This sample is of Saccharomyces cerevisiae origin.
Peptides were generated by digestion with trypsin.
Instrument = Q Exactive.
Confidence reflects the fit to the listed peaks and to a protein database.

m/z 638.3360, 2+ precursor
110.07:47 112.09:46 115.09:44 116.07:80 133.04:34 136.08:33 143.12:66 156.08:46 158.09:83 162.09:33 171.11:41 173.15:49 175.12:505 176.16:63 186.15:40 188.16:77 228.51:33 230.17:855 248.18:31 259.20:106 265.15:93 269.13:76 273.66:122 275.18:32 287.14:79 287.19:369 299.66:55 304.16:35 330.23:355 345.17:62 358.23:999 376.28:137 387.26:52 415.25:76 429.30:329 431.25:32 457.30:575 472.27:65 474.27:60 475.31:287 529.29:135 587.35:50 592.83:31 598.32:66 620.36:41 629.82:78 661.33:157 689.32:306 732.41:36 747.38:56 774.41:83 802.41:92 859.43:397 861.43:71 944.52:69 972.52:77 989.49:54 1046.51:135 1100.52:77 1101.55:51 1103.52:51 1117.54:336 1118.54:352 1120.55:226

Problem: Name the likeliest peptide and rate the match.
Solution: [TMT6plex]-GQNC[Carbamidomethyl]IGIER
Conf.: 0.99

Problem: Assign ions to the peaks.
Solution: 112.09 -> immonium R-NH3; 133.04 -> immonium C(cam); 158.09 -> y1-NH3; 175.12 -> y1; 230.17 -> tag ion; 259.20 -> a1; 287.14 -> y2-NH3; 287.19 -> b1; 304.16 -> y2; 387.26 -> a2; 415.25 -> b2; 474.27 -> y4; 529.29 -> b3; 587.35 -> y5; 629.82 -> p-NH3(2+); 661.33 -> a4; 689.32 -> b4; 747.38 -> y6; 774.41 -> a5; 802.41 -> b5; 859.43 -> b6; 861.43 -> y7; 944.52 -> a7; 972.52 -> b7; 989.49 -> y8; 1101.55 -> b8

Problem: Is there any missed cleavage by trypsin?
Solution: There are none.